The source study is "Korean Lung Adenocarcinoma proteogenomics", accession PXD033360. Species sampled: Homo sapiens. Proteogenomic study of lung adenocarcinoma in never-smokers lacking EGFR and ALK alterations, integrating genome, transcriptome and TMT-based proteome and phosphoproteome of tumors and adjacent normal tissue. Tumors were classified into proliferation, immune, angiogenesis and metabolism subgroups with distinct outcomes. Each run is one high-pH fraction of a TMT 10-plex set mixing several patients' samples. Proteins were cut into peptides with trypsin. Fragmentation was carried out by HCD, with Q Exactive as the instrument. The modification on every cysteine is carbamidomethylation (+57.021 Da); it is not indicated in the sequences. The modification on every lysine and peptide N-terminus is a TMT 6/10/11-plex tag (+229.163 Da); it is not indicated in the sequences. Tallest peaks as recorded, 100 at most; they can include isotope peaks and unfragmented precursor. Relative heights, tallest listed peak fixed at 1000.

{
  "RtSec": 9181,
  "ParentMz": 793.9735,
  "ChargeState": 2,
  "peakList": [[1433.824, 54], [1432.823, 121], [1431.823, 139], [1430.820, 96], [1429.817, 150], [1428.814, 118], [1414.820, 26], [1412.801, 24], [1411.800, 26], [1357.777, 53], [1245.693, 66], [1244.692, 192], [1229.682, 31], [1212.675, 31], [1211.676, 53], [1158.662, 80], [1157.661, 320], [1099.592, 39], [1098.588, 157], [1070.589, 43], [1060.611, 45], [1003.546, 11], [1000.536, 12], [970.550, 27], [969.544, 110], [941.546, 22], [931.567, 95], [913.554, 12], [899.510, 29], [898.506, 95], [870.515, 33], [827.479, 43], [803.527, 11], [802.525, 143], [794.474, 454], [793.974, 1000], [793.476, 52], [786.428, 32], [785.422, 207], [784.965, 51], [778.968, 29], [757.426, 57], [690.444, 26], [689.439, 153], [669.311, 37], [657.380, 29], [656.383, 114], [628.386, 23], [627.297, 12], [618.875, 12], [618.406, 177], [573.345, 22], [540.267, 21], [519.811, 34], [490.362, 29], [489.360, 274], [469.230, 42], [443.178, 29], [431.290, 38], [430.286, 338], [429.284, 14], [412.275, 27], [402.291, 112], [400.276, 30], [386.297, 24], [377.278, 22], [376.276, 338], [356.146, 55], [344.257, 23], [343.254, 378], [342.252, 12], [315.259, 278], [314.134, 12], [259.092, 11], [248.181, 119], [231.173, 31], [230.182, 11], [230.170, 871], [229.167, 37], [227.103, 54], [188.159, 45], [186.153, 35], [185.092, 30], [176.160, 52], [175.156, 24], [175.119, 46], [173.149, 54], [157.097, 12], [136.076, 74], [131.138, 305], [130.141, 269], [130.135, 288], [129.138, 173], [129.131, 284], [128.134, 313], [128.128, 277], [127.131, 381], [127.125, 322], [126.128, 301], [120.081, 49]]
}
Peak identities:
376.276	y1
489.360	y2
618.406	y3
689.439	y4
802.525	y5
931.567	y6
1060.611	y7
1157.661	y8
1244.692	y9
343.254	b1
430.286	b2
656.383	b4
785.422	b5
898.506	b6
969.544	b7
1098.588	b8
1211.676	b9
913.554	y6-H2O
412.275	b2-H2O
315.259	a1
402.291	a2
628.386	a4
757.426	a5
870.515	a6
941.546	a7
1070.589	a8
784.965	parent-H2O²⁺
793.974	parent²⁺
157.097	internal-SP-CO
185.092	internal-SP
227.103	internal-PE
259.092	internal-EE
314.134	internal-SPE
356.146	internal-PEE
443.178	internal-SPEE
469.230	internal-PEEL
540.267	internal-PEELA
669.311	internal-PEELAE
230.170	intact tag
126.128	tag reporter
127.125	tag reporter
127.131	tag reporter
128.128	tag reporter
128.134	tag reporter
129.131	tag reporter
129.138	tag reporter
130.135	tag reporter
130.141	tag reporter
131.138	tag reporter
231.173	intact tag M+1
344.257	b1 M+1
377.278	y1 M+1
431.290	b2 M+1
490.362	y2 M+1
657.380	b4 M+1
690.444	y4 M+1
786.428	b5 M+1
794.474	parent²⁺ M+1
803.527	y5 M+1
899.510	b6 M+1
970.550	b7 M+1
1099.592	b8 M+1
1158.662	y8 M+1
1212.675	b9 M+1
1245.693	y9 M+1
Interpretation: LSPEELAELK
Match confidence: near certain, 99%
Modifications: only the fixed ones
Molecular formula: C66[13C]8H125N13[15N]2O22
Monoisotopic mass: 1585.9333 Da
Bonds covered: 9 of 9
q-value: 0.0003
Protein: tRNA (uracil-5-)-methyltransferase homolog A (TRMT2A, Q8IZ69)